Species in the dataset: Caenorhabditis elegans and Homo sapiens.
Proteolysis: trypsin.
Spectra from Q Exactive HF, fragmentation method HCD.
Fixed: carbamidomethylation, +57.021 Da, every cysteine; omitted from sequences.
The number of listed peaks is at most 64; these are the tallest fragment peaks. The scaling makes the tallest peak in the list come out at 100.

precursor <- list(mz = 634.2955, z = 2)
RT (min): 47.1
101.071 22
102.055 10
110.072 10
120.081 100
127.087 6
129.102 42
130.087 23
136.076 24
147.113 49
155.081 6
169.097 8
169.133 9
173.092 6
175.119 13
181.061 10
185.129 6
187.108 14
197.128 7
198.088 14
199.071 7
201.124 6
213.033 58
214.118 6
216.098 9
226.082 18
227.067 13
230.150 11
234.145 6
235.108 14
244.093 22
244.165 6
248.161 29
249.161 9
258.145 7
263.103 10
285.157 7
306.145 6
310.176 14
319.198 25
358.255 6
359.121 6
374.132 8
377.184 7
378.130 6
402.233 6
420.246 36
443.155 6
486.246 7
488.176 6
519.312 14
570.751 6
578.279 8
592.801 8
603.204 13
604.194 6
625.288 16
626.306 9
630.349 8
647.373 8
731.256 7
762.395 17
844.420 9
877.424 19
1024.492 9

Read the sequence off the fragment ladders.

Converting the precursor at m/z 634.2955 (2+) to neutral mass gives 1266.576 Da.

Here is the y series, read from the C-terminus and starting from water plus a proton (19.018):
y1 147.113: +128.095 = K
y2 248.161: +101.048 = T
y3 319.198: +71.037 = A
y4 420.246: +101.048 = T
y5 519.312: +99.066 = V
y6 647.373: +128.061 = Q
y7 762.395: +115.022 = D
y8 877.424: +115.029 = D
y9 1024.492: +147.068 = F
Delta (MH+ - last y): 243.09 = perhaps D + Q, or E + N, or G + W (order unknown)

So far the sequence reads (243.09 Da)FDDQVTATK, with masses in place of the unread parts.

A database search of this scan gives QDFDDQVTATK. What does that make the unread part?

QD accounts for the 243.09 gap (calc. 243.086).
Its calculated mass is 1266.573 Da, and the precursor gives 1266.576.

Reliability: high, 99%
Peaks accounted for:
147.113 y1
248.161 y2
319.198 y3
420.246 y4
519.312 y5
647.373 y6
762.395 y7
877.424 y8
1024.492 y9
244.093 b2
129.102 y1-H2O
130.087 y1-NH3
230.150 y2-H2O
402.233 y4-H2O
630.349 y6-NH3
226.082 b2-H2O
227.067 b2-NH3
374.132 b3-NH3
488.176 b4-H2O
603.204 b5-H2O
604.194 b5-NH3
731.256 b6-H2O
101.071 a1
216.098 a2
625.288 p-H2O^2
155.081 internal TA-H2O
173.092 internal TA
201.124 internal VT
235.108 internal DF-CO
263.103 internal DF
359.121 internal DDQ
378.130 internal DFD
120.081 F immonium